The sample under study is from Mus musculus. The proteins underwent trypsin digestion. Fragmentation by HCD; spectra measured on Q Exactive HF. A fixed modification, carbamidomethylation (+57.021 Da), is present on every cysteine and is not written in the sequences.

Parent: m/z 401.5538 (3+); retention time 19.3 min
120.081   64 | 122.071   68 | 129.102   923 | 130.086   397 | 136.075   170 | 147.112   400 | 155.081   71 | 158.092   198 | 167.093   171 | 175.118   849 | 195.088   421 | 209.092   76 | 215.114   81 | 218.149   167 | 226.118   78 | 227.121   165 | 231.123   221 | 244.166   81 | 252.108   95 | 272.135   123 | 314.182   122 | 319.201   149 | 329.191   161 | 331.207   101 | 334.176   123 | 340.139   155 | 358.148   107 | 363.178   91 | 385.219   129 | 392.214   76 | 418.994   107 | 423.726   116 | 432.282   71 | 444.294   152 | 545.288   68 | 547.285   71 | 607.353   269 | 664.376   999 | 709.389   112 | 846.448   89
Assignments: y1-18 = 129.102, y1-17 = 130.086, imm(Y) = 136.075, y1 = 147.112, y2 = 218.149, y3 = 319.201, y7^2+ = 423.726, y4 = 432.282, y9^2+ = 545.288, y6 = 709.389, y7 = 846.448
Ranked matches:
1. IDKHNYLTAK (99%)
Formula: C54H87N15O16 | Calculated mass: 1201.6455 Da | Precursor mass error: -4.9 ppm | Backbone bonds with an ion: 7 of 9 | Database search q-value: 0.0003 | Protein match: ATPase family, AAA domain containing 2B (Atad2b, E9Q166) | Residues: 1014-1023